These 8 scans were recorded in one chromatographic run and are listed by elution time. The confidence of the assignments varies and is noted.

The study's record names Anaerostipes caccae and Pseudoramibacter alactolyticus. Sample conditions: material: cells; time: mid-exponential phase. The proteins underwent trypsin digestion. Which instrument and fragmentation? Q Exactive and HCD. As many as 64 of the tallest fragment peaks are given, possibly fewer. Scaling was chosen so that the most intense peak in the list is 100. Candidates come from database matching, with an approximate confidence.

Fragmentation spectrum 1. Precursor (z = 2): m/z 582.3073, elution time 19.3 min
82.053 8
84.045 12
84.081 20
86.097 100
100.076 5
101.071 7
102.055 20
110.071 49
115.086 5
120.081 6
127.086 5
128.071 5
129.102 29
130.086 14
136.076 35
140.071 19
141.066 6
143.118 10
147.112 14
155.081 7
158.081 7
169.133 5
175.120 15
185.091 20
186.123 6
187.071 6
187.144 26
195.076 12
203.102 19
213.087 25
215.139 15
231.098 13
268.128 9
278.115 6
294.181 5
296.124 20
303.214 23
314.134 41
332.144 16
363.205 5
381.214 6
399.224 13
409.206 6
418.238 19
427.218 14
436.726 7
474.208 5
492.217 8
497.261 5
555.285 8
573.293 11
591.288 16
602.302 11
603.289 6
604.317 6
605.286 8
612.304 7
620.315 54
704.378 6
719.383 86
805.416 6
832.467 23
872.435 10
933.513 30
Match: ETTIVW(ox)DRK 0.75
Peak identities:
84.05	immonium E-H2O
84.08	immonium K-NH3
86.10	immonium L/I
102.06	a1
129.10	y1-H2O
130.09	y1-NH3
147.11	y1
187.14	int(TI-CO)
203.10	a2
213.09	b2-H2O
215.14	int(TI)
231.10	b2
303.21	y2
314.13	b3-H2O
332.14	b3
418.24	y3
427.22	b4-H2O
474.21	int(W(ox)DR)
602.30	y4-H2O
603.29	y4-NH3
620.32	y4
719.38	y5
832.47	y6
933.51	y7

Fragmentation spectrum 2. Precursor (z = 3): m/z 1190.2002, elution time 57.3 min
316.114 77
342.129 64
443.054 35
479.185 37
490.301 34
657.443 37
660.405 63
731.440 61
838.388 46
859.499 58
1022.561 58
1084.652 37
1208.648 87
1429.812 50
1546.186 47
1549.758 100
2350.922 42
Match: ADEYPVYQPHN(deam)GWSEQDPEDWYQAAVTTIR picked at isotope +2 0.80
Peak identities:
316.11	b3
342.13	int(DPE)
479.19	b4
490.30	y4
660.41	y6
731.44	y7
859.50	y8
1022.56	y9
1208.65	y10
1549.76	y13

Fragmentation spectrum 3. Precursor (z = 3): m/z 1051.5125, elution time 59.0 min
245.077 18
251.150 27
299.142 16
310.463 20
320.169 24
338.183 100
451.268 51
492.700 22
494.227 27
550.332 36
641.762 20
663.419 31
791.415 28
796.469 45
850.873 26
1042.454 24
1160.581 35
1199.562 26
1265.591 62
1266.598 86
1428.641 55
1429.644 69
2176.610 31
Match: LSHLVLASC(cam)TYN(deam)LHIYPPMDAFITDMK picked at isotope +1 0.80; LSHLVLASC(cam)TYNLHIYPPMDAFITDMK picked at isotope +2 0.10
Peak identities (top candidate):
251.15	int(HL)
320.17	b3-H2O
338.18	b3
451.27	b4
494.23	y4
550.33	b5
663.42	b6
1199.56	b21 2+
1265.59	y11
1266.60	y11 M+1
1428.64	y12
1429.64	y12 M+1

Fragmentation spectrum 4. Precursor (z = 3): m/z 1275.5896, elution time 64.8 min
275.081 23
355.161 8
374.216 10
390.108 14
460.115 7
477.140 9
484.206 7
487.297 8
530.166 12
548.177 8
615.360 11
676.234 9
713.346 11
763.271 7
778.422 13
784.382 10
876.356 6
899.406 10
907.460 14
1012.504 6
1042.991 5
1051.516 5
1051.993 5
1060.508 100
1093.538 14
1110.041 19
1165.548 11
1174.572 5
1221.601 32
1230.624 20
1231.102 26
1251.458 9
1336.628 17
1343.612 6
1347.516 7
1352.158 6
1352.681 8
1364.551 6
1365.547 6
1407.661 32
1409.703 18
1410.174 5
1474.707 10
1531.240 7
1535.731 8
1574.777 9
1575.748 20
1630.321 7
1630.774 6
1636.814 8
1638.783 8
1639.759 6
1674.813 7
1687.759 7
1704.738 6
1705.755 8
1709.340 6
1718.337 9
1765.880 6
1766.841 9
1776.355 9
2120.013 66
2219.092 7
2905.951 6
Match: NC(cam)DSAQSLMDEILQVPQEETKADQWEYQIQAR picked at isotope +1 0.85; NC(cam)DSAQSLMDEILQ(deam)VPQEETKADQWEYQIQAR 0.15
Formula: C161H251N45O59S2
Intensity explained: 78%
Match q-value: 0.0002
Peak identities (top candidate):
275.08	b2
355.16	int(PQE)
374.22	y3
390.11	b3
460.12	b4-NH3
477.14	b4
484.21	int(PQEE)
487.30	y4
530.17	b5-H2O
548.18	b5
615.36	y5
676.23	b6
713.35	int(PQEETK)
763.27	b7
778.42	y6
876.36	b8
907.46	y7
1051.52	y17-H2O 2+
1051.99	y17-NH3 2+
1060.51	y17 2+
1093.54	y8
1110.04	y18 2+
1165.55	y19-NH3 2+
1221.60	y9
1230.62	y20 2+
1251.46	b11
1336.63	y10
1347.52	b12-NH3
1364.55	b12
1365.55	b12 M+1
1407.66	y11
1474.71	y24 2+
1531.24	y25 2+
1535.73	y12
1574.78	y26 2+
1636.81	y13
1638.78	y27 2+
1687.76	b15-NH3
1704.74	b15
1705.76	b15 M+1
1709.34	y29-NH3 2+
1765.88	y14
1766.84	y30-NH3 2+
2120.01	y17
2219.09	y18

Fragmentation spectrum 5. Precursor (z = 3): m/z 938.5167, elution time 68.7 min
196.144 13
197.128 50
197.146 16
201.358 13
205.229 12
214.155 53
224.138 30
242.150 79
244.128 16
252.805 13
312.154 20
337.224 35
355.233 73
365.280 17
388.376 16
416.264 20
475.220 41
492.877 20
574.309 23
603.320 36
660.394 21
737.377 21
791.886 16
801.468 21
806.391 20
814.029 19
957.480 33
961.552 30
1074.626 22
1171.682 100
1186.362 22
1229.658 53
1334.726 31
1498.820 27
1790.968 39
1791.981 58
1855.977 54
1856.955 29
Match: QLLPVYDKPM(ox)IYYPLSTLMLAGIR picked at isotope +2 0.75; QLLPVYDKP(ox)MIYYPLSTLMLAGIR picked at isotope +2 0.05; QLLP(ox)VYDKPMIYYPLSTLMLAGIR picked at isotope +2 0.05
Peak identities (top candidate):
197.13	int(PV)
214.16	a2
224.14	b2-H2O
242.15	b2
244.13	int(DK)
337.22	b3-H2O
355.23	b3
416.26	y4
475.22	int(PVYD)
660.39	y6
961.55	y9
1074.63	y10
1171.68	y11
1334.73	y12

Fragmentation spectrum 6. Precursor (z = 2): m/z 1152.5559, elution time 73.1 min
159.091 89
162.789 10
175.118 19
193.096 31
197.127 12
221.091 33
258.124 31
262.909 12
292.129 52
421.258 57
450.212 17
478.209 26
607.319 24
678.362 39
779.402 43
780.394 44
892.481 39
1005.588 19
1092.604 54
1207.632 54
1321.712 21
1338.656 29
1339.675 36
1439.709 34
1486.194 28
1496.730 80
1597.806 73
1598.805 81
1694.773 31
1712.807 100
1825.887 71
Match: GYAWLDTGTMDSLLTAADFVR picked at isotope +1 0.99
Formula: C103H155N25O33S
Intensity explained: 87%
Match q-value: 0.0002
Peak identities:
159.09	immonium W
175.12	y1
193.10	a2
221.09	b2
258.12	int(AW)
292.13	b3
421.26	y3
450.21	a4
478.21	b4
607.32	y5
678.36	y6
779.40	y7
892.48	y8
1005.59	y9
1092.60	y10
1207.63	y11
1338.66	y12
1439.71	y13
1496.73	y14
1597.81	y15
1598.81	y15 M+1
1694.77	y16-H2O
1712.81	y16
1825.89	y17

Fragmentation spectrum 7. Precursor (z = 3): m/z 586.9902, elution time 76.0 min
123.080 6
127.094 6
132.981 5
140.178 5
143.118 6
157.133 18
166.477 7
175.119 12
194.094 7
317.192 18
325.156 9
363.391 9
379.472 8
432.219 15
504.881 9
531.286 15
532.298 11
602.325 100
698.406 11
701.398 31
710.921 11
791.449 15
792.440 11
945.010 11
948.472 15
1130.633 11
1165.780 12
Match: AIGLTELLDMVGIDAAR picked at isotope +1 0.90
Formula: C76H132N20O25S
Intensity explained: 52%
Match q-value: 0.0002
Peak identities:
157.13	a2
175.12	y1
317.19	y3
432.22	y4
602.33	y6
698.41	b7
701.40	y7

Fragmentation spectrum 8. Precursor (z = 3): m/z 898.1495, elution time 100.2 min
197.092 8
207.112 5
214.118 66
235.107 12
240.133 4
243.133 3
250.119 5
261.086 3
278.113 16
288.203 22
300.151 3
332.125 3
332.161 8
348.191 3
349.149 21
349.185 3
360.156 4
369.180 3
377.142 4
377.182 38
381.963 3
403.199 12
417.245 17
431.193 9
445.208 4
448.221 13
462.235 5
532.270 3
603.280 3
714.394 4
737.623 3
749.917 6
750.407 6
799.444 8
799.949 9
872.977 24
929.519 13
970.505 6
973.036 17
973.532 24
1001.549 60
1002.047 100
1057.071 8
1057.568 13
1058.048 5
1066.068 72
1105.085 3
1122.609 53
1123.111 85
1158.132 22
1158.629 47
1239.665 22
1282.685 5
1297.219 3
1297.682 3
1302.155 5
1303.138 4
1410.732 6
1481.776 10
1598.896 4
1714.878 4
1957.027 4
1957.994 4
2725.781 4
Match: VNYALEGSIFVAGAAIQWLRDELR picked at isotope +1 0.99
Formula: C123H191N33O35
Intensity explained: 89%
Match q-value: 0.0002
Peak identities:
197.09	b2-NH3
207.11	int(YA-CO)
214.12	b2
235.11	int(YA)
243.13	int(LE)
250.12	int(NY-CO)
278.11	int(NY)
288.20	y2
348.19	int(YAL)
349.15	int(NYA)
349.19	a3
360.16	b3-NH3
377.18	b3
417.25	y3
431.19	b4-NH3
448.22	b4
462.24	int(NYAL)
532.27	y4
714.39	y12 2+
749.92	y13 2+
799.44	y14 2+
799.95	y14 2+ M+1
872.98	y15 2+
929.52	y16 2+
970.51	y7-NH3
973.04	y17 2+
973.53	y17 2+ M+1
1001.55	y18 2+
1002.05	y18 2+ M+1
1057.07	y19-H2O 2+
1057.57	y19-NH3 2+
1066.07	y19 2+
1122.61	y20 2+
1123.11	y20 2+ M+1
1158.13	y21 2+
1158.63	y21 2+ M+1
1239.67	y22 2+
1282.69	y10-NH3
1410.73	y12-NH3
1481.78	y13-NH3